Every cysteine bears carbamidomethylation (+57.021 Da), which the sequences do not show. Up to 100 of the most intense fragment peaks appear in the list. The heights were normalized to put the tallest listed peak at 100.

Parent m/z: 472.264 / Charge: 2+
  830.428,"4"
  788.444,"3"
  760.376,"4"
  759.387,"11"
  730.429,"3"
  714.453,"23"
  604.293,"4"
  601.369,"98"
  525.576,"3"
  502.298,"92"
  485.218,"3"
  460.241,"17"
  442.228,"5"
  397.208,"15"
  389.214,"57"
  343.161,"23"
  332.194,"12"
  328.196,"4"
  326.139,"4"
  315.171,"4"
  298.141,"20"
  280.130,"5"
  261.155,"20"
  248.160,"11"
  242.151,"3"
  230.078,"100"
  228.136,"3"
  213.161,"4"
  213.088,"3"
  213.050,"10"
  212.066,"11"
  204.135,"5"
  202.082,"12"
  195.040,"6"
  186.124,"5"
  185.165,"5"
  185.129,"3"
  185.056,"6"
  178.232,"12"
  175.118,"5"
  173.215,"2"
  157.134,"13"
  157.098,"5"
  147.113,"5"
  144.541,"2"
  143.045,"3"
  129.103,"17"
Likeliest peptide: DNIVIGAGGK
How sure: very high
Modified residues: none | Theoretical neutral mass: 942.5134 Da | Intensity explained: 76% | Backbone bonds with an ion: 8 of 9 | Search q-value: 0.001 | Order not fixed by the main ion series: D1-N2
Explained peaks: {"b(2)": 230.078, "y(7)": 601.369, "y(6)": 502.298, "y(5)": 389.214, "y(8)": 714.453, "b(3)": 343.161, "y(3)": 261.155, "y(1)-H2O": 129.103, "a(2)": 202.082, "y(4)": 332.194, "b(2)-H2O": 212.066, "b(2)-NH3": 213.050, "y(2)-H2O": 186.124, "y(1)": 147.113, "internal IV-CO": 185.165, "y(2)": 204.135, "b(4)": 442.228, "internal IV": 213.161, "b(3)-NH3": 326.139, "a(3)": 315.171, "internal NI": 228.136, "internal IGA": 242.151}

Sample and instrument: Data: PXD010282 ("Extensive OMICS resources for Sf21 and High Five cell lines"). The study's record names Spodoptera frugiperda and Trichoplusia ni. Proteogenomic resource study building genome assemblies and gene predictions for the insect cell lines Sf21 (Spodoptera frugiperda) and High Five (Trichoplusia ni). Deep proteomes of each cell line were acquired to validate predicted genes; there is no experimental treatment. Conditions of this sample: strain: High Five; material: cells; extract: tryptic peptides, high pH reversed-phase prefractionated; method: MaxQuant Andromeda peak list, HCD FTMS. The protease here was trypsin. Processing: isotope clusters collapsed and converted to charge 1; other peaks left as measured.